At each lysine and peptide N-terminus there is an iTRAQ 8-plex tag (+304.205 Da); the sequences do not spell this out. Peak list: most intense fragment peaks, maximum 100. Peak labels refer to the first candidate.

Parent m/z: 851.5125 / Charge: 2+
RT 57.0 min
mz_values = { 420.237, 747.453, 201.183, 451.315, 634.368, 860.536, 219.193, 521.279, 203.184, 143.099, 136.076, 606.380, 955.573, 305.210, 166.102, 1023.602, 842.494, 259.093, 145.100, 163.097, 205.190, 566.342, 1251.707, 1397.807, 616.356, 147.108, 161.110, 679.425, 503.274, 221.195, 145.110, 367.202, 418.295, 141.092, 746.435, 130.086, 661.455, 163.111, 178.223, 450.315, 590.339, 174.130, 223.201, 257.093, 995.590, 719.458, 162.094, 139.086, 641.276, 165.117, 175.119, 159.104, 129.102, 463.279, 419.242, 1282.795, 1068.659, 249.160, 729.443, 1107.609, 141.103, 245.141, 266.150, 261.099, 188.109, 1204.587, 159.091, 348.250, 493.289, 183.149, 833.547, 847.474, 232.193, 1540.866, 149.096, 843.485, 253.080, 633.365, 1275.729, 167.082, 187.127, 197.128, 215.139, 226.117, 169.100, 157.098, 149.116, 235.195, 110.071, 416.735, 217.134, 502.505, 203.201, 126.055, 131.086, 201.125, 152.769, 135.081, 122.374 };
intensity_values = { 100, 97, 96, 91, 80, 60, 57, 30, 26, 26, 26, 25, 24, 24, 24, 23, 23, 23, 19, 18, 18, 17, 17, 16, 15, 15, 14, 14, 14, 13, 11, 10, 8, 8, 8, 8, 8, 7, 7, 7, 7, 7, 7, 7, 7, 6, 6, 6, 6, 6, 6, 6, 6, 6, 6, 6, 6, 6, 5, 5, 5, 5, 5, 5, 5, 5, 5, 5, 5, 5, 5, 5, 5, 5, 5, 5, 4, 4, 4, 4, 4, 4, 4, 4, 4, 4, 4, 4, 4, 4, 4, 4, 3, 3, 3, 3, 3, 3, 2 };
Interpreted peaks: 136.076 Imm-Y, 197.128 internal TL-H2O, 215.139 internal TL, 305.210 tag ion, 420.237 b1, 451.315 y1, 493.289 a2, 503.274 b2-H2O, 521.279 b2, 566.342 y2, 606.380 a3, 616.356 b3-H2O, 634.368 b3, 679.425 y3, 719.458 a4, 729.443 b4-H2O, 747.453 b4, 842.494 y4, 860.536 b5, 955.573 y5, 1023.602 b6, 1068.659 y6, 1251.707 b8, 1282.795 y8
Sequences that fit:
* N(deam)TLIIYLDK [0.99]
Mods: deamidation on N1
Calculated mass: 1701.0174 Da
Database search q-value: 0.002
Protein match: Complement C3 (C3, Q2UVX4)
Position in protein: 1440-1448
Protein's organism: Bos taurus
Precursor neutral mass: 1701.010 Da
Residues the ladder does not order: none

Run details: The sample analysed here came from Bos taurus. Sample conditions: material: serum; extract: abundant protein depletion (ProteoMiner), tryptic peptides. Digested with trypsin. The fragmentation method was HCD, and the measurements were made on LTQ Orbitrap.